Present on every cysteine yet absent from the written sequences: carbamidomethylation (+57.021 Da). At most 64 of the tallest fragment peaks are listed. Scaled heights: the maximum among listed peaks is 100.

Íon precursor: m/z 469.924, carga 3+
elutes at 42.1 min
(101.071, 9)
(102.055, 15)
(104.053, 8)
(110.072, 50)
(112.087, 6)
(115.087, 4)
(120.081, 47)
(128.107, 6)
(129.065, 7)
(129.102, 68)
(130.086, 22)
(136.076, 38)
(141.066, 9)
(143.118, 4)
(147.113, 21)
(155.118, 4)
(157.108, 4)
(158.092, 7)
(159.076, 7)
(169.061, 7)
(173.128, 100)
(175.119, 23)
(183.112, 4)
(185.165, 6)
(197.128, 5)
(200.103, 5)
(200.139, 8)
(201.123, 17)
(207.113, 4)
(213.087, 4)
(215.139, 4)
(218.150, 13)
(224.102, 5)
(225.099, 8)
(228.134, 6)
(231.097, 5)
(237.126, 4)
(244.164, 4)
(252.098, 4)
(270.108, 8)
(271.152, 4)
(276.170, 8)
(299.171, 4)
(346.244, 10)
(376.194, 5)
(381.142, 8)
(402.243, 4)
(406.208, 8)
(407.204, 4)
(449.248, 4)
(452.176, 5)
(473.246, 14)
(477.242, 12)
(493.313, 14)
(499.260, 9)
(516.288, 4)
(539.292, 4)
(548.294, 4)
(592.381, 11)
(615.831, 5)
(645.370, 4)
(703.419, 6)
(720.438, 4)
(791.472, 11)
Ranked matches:
1. SLEGTEAQVFKAK: probable, 90%
Modifications: none
Calculated monoisotopic mass: 1406.7405 Da
Backbone bonds with an ion: 8 of 12
Precursor neutral mass: 1406.750 Da
Annotation: y1 (147.113), y2 (218.150), y3 (346.244), y4 (493.313), y5 (592.381), y6 (720.438), y7 (791.472), b2 (201.123), y1-H2O (129.102), y1-NH3 (130.086), y2-H2O (200.139), y6-NH3 (703.419), b2-H2O (183.112), a2 (173.128), int AQV (299.171), Q immonium (101.071), E immonium (102.055), F immonium (120.081)

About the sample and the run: The sample under study is from Homo sapiens. Proteins were proteolysed with trypsin. How were the ions fragmented? By HCD.